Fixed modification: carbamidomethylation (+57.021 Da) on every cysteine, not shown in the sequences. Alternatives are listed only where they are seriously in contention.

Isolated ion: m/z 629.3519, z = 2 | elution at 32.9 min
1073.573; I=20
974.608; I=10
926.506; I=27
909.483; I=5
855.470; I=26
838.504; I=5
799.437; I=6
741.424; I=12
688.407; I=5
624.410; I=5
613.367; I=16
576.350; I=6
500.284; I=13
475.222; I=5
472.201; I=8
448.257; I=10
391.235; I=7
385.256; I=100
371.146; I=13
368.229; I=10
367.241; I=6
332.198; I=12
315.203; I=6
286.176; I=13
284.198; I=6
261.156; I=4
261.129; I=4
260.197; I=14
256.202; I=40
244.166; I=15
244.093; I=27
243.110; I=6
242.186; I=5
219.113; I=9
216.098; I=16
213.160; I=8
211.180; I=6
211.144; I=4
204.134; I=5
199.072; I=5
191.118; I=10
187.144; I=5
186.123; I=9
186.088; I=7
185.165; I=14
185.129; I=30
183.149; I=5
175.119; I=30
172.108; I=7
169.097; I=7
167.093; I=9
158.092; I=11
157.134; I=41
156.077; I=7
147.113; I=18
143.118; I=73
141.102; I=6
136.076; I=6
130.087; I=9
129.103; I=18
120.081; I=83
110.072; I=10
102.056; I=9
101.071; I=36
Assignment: ALFANQLDPIR
Probability: 99%
Calculated monoisotopic mass: 1256.6877 Da | Mass error: +1.2 ppm | Neutral mass: 1256.689 Da
Peak labels: 101.071 -> Q immonium; 120.081 -> F immonium; 157.134 -> a2; 158.092 -> y1-NH3; 175.119 -> y1; 183.149 -> int(PI-CO); 185.129 -> b2; 186.088 -> int(AN); 191.118 -> int(FA-CO); 211.144 -> int(PI); 219.113 -> int(FA); 243.110 -> int(NQ); 332.198 -> b3; 368.229 -> y3-NH3; 385.256 -> y3; 500.284 -> y4; 613.367 -> y5; 741.424 -> y6; 855.470 -> y7; 909.483 -> y8-NH3; 926.506 -> y8; 1073.573 -> y9

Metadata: Sample organism: Methylomonas sp. The protease used was trypsin. Acquisition details: instrument Q Exactive Plus, fragmentation HCD.